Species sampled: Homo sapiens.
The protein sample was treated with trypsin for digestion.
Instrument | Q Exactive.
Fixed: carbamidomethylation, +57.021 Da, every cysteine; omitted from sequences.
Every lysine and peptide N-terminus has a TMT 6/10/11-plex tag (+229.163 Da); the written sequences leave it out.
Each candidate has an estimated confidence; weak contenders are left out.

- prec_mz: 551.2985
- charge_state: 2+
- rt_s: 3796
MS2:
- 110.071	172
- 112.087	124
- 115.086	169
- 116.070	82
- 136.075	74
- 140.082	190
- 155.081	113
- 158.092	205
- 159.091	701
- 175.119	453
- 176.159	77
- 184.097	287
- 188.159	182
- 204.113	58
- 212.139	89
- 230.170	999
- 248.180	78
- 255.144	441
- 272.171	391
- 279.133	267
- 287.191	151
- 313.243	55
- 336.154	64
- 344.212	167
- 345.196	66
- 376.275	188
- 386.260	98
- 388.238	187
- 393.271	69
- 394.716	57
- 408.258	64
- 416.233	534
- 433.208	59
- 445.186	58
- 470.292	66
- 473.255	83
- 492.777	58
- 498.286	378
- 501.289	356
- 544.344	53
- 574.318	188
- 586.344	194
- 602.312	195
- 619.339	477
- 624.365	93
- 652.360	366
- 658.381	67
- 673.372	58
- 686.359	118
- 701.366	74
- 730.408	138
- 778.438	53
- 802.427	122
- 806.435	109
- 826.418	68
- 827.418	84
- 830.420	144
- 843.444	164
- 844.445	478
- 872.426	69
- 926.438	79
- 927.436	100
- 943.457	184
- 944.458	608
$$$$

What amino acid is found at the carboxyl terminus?
That is arginine (R).

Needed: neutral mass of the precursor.
The expression (m/z − 1.00728) × 2 evaluates to 1100.582 Da.

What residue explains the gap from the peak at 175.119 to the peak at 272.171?
The gap is 97.052, which matches proline (P), residue mass 97.053.

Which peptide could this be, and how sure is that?
GEWQ[Deamidated]VPR
Probability: 95%

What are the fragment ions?
- 230.170: tag ion
- 159.091: W immonium
- 416.233: b2
- 175.119: y1
- 255.144: y2-NH3
- 272.171: y2
- 158.092: y1-NH3
- 602.312: b3
- 574.318: a3
- 388.238: a2
- 287.191: b1
- 830.420: b5
- 112.087: R-NH3 immonium
- 802.427: a5
- 686.359: y5

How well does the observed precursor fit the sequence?
Error +0.6 ppm vs. calculated m/z 551.2982.

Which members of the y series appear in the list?
y1, y2 and y5.

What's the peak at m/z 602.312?
The ion observed at m/z 602.312 is b3. It represents the first 3 residues (GEW), charge 1+.

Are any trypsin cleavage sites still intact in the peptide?
Missed cleavages: none.